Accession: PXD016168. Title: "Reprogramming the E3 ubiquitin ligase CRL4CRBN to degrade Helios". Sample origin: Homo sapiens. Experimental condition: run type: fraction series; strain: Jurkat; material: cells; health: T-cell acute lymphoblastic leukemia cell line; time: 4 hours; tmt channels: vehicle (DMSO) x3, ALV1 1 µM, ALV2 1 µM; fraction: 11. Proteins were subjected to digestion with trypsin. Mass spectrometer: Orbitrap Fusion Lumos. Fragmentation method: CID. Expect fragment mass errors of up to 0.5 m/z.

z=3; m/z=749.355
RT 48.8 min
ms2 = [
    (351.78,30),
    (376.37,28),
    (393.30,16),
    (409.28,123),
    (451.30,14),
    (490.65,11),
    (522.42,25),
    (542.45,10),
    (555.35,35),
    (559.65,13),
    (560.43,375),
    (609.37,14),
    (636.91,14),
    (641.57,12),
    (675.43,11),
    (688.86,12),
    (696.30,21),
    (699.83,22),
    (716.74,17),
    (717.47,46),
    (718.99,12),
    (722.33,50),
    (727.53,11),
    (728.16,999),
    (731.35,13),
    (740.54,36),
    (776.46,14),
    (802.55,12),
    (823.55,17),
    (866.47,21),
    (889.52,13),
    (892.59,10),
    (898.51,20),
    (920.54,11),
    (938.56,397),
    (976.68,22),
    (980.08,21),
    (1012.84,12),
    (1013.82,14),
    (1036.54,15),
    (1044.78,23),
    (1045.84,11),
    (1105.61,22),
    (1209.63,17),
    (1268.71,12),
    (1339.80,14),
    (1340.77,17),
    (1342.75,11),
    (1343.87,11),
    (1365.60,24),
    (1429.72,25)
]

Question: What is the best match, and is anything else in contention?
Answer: [+229.1629]-K[+229.1629]DDYEYC[+57.0215]M[+15.9949]SEYLR [secure]

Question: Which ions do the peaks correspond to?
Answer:
y10 1429.72
b2²⁺ 351.78
b3²⁺ 409.28
b5²⁺ 555.35
b11²⁺ 980.08
y8-H2O²⁺ 560.43

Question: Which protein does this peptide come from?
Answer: Geranylgeranyl transferase type-2 subunit beta (RABGGTB, P53611), residues 34 to 46.

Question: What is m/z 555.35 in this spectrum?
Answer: The peak at m/z 555.35 is assigned to b5²⁺, which represents the first 5 residues (KDDYE), charge 2+.

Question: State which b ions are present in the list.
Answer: b2, b3, b5 and b11.

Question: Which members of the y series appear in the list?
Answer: y10.